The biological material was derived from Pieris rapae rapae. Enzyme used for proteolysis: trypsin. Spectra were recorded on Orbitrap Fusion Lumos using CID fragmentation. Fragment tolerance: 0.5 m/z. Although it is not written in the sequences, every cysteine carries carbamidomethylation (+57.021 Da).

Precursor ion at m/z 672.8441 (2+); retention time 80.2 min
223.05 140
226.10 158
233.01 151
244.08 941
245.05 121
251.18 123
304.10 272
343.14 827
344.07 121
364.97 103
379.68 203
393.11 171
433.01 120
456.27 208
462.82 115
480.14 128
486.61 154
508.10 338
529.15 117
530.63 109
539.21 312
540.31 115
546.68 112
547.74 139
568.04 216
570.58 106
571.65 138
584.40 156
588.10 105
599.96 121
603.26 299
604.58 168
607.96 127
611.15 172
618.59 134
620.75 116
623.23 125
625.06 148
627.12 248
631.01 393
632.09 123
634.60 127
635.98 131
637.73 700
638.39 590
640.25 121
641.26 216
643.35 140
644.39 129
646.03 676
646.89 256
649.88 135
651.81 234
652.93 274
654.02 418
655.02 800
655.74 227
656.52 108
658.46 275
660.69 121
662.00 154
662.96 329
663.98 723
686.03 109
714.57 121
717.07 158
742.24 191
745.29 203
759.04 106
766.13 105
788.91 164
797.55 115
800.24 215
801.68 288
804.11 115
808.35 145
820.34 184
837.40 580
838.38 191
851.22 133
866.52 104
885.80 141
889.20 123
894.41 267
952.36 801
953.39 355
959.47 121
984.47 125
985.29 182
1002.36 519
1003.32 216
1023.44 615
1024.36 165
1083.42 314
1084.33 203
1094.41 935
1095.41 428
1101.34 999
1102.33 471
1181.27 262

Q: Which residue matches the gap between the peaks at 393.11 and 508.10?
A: The step is 114.99; aspartate (D) has residue mass 115.03 and matches it.

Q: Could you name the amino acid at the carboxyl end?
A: Lysine [K].

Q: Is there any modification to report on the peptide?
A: No modifications to list.

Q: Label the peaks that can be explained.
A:
244.08	y2 +PK
343.14	y3 +V
456.27	y4 +L
603.26	y5 +F
837.40	y7 +YA
952.36	y8 +D
1023.44	y9 +A
1094.41	y10 +A
547.74	y10(2+)
393.11	b4
508.10	b5 +D
742.24	b7 +YA
889.20	b8 +F
1002.36	b9 +L
1101.34	b10 +V
226.10	y2-H2O
820.34	y7-NH3
233.01	b2-H2O
304.10	b3-H2O
1083.42	b10-H2O
223.05	a2
480.14	a5
663.98	p-H2O(2+)
838.38	y7 13C
953.39	y8 13C
1003.32	b9 13C
1024.36	y9 13C
1084.33	b10-H2O 13C
1095.41	y10 13C
1102.33	b10 13C

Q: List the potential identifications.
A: YSAADYAFLVPK (prob. 0.99)

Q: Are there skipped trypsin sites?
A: Zero missed sites.

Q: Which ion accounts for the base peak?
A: m/z 1101.34, ion b10, the first 10 residues (YSAADYAFLV), charge 1+.

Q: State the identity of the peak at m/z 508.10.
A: At m/z 508.10 the ion is b5, which denotes the first 5 residues (YSAAD), charge 1+.

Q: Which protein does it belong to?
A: Tetraspanin (PIBRA_LOCUS748, A0A9P0WYC8, Pieris brassicae), residues 147 to 158.